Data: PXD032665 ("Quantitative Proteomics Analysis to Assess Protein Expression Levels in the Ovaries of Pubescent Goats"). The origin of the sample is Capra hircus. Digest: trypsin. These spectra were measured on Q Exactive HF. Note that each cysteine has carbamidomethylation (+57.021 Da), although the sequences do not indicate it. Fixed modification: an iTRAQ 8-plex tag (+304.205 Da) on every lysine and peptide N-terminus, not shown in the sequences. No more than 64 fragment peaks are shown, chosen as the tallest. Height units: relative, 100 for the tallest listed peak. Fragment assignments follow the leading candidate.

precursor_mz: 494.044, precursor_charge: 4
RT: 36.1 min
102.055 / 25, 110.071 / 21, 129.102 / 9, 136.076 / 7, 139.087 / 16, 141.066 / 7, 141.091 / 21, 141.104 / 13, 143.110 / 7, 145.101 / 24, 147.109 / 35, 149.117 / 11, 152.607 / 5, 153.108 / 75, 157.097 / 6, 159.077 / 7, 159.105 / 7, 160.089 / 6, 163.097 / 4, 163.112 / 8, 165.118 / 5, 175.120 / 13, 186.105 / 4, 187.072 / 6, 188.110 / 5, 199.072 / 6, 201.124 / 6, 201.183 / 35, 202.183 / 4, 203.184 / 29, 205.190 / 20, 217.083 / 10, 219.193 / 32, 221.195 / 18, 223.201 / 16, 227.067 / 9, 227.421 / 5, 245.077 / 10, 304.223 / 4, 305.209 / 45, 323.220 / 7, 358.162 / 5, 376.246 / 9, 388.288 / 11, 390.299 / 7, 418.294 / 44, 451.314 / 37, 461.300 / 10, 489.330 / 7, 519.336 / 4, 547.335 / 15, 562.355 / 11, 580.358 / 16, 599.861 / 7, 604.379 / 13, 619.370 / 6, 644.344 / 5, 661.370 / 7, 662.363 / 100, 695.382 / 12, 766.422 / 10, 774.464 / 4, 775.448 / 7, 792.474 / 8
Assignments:
- y1 +K, 451.314
- y2 +E, 580.358
- y3 +D, 695.382
- y4 +A, 766.422
- y5²⁺ +K, 599.861
- b1 +L, 418.294
- b2 +E, 547.335
- b3 +D, 662.363
- b4 +L, 775.448
- b5²⁺ +K, 604.379
- y2-H2O, 562.355
- b3-H2O, 644.344
- a1, 390.299
- a2, 519.336
- KAD internal, 619.370
- E immonium, 102.055
- whole tag, 305.209
Proposed peptide: LEDLKADEK (near certain, 99%)
Theoretical neutral mass: 1972.1609 Da | Bond coverage: 8 of 8 | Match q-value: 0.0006 | Protein: Transmembrane 9 superfamily member (TM9SF4, A0A452EEF7) | Position in protein: 216-224 | Protein's organism: Capra hircus | Stretches of unproven order: none